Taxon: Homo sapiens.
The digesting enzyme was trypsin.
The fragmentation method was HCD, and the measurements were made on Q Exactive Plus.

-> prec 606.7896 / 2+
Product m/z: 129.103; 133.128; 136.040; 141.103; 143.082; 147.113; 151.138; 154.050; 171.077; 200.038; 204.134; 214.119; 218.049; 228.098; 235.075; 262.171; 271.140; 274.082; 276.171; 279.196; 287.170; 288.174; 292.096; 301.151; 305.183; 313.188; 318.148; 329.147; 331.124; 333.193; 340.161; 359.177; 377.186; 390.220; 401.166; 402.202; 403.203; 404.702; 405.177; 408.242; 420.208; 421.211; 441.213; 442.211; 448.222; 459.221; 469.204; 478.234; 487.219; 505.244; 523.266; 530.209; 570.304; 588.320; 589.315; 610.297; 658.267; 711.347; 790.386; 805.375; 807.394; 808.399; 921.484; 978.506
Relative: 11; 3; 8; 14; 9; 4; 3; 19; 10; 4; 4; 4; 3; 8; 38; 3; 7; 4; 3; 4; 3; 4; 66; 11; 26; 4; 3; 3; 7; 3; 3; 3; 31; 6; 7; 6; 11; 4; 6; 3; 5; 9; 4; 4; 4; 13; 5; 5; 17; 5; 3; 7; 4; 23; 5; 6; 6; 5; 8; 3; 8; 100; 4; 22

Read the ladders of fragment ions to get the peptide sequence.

For precursor m/z 606.7896 and charge 2+: neutral mass 1211.565 Da.

y series, read from the C-terminus, beginning at water plus a proton (19.018):
y1 151.138: +132.120 = K(+4.03)
y2 279.196: +128.058 = Q
y3 408.242: +129.046 = E
y4 523.266: +115.024 = D
y5 610.297: +87.031 = S
y6 711.347: +101.050 = T
y7 808.399: +97.052 = P
y8 921.484: +113.085 = L/I
y9 978.506: +57.022 = G
Remaining mass between the last y ion and MH+: 234.07 = a mass that would fit C + M, or M(+15.99) + S

With a proton (1.007) as the starting point, the b ladder from the N-terminus reads:
b2 235.075: +234.068 = a mass that would fit C + M, or M(+15.99) + S
b3 292.096: +57.021 = G
b4 405.177: +113.081 = L/I

These steps get as far as (234.068 Da)GLPTSDEQK[Label:2H(4)], leaving the gaps open. Leu and Ile weigh the same, so both are written L.

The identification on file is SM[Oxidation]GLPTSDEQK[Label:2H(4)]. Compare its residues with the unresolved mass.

SM[Oxidation] accounts for the 234.068 gap (calc. 234.067).
The peptide's calculated mass is 1211.564 Da.

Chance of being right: 99%
Annotated peaks:
133.128  y1-18
151.138  y1
171.077  b2-64
228.098  b3-64
235.075  b2
262.171  y2-17
279.196  y2
292.096  b3
318.148  int(M[Oxidation]GL)
377.186  a4
401.166  int(PTSD)
404.702  y7^2
405.177  b4
408.242  y3
523.266  y4
530.209  int(PTSDE)
610.297  y5
658.267  int(PTSDEQ)
711.347  y6
790.386  y7-18
808.399  y7
921.484  y8
978.506  y9